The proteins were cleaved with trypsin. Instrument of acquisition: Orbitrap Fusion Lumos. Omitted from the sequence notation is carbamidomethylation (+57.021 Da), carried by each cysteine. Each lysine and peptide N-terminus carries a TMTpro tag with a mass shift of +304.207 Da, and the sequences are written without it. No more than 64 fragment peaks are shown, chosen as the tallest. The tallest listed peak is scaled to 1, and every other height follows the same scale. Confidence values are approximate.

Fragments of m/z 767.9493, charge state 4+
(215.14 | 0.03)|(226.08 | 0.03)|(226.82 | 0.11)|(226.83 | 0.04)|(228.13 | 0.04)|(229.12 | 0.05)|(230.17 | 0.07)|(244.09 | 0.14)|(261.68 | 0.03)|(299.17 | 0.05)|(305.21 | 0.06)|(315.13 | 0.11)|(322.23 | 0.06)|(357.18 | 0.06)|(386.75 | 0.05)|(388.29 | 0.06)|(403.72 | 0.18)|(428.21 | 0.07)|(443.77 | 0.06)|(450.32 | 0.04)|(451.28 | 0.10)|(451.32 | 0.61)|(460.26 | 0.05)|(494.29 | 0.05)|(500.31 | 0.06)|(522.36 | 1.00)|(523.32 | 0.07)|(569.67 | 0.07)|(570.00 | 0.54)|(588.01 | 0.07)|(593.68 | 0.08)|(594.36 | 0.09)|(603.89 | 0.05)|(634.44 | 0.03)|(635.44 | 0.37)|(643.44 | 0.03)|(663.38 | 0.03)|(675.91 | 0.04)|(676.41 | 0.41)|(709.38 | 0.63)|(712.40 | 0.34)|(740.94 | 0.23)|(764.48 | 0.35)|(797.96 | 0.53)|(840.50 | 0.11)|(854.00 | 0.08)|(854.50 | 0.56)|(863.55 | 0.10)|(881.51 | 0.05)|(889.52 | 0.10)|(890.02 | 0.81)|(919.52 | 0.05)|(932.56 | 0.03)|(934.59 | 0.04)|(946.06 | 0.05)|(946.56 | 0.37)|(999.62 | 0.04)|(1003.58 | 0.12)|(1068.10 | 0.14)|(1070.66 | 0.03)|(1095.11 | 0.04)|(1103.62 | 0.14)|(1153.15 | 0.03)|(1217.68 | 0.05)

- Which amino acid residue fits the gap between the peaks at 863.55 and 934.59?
  The gap is 71.04, which matches alanine (A), residue mass 71.04.

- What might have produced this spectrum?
  * FAADPIKENIAINEAVEIAK (firm, 99%)

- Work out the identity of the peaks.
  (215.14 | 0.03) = n/a|(226.08 | 0.03) = internal-EN-H2O|(226.82 | 0.11) = n/a|(226.83 | 0.04) = n/a|(228.13 | 0.04) = internal-NI|(229.12 | 0.05) = internal-VE|(230.17 | 0.07) = n/a|(244.09 | 0.14) = internal-EN|(261.68 | 0.03) = y2²⁺|(299.17 | 0.05) = internal-NIA|(305.21 | 0.06) = cleaved tag|(315.13 | 0.11) = internal-NEA|(322.23 | 0.06) = n/a|(357.18 | 0.06) = internal-ENI|(386.75 | 0.05) = n/a|(388.29 | 0.06) = n/a|(403.72 | 0.18) = n/a|(428.21 | 0.07) = internal-ENIA|(443.77 | 0.06) = n/a|(450.32 | 0.04) = n/a|(451.28 | 0.10) = n/a|(451.32 | 0.61) = y1|(460.26 | 0.05) = n/a|(494.29 | 0.05) = n/a|(500.31 | 0.06) = n/a|(522.36 | 1.00) = y2|(523.32 | 0.07) = b2|(569.67 | 0.07) = n/a|(570.00 | 0.54) = n/a|(588.01 | 0.07) = n/a|(593.68 | 0.08) = n/a|(594.36 | 0.09) = b3|(603.89 | 0.05) = n/a|(634.44 | 0.03) = n/a|(635.44 | 0.37) = y3|(643.44 | 0.03) = internal-PIK|(663.38 | 0.03) = n/a|(675.91 | 0.04) = n/a|(676.41 | 0.41) = b7²⁺|(709.38 | 0.63) = b4|(712.40 | 0.34) = n/a|(740.94 | 0.23) = b8²⁺|(764.48 | 0.35) = y4|(797.96 | 0.53) = b9²⁺|(840.50 | 0.11) = n/a|(854.00 | 0.08) = n/a|(854.50 | 0.56) = b10²⁺|(863.55 | 0.10) = y5|(881.51 | 0.05) = b11-NH3²⁺|(889.52 | 0.10) = n/a|(890.02 | 0.81) = b11²⁺|(919.52 | 0.05) = b6|(932.56 | 0.03) = n/a|(934.59 | 0.04) = y6|(946.06 | 0.05) = n/a|(946.56 | 0.37) = b12²⁺|(999.62 | 0.04) = internal-PIKENI|(1003.58 | 0.12) = b13²⁺|(1068.10 | 0.14) = b14²⁺|(1070.66 | 0.03) = n/a|(1095.11 | 0.04) = b15-NH3²⁺|(1103.62 | 0.14) = b15²⁺|(1153.15 | 0.03) = b16²⁺|(1217.68 | 0.05) = b17²⁺

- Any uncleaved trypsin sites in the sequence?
  No cut occurred after K7, so the count is 1.

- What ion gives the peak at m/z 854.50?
  It is b10²⁺ at m/z 854.50: the first 10 residues (FAADPIKENI), charge 2+.

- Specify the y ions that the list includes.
  y1, y2, y3, y4, y5 and y6.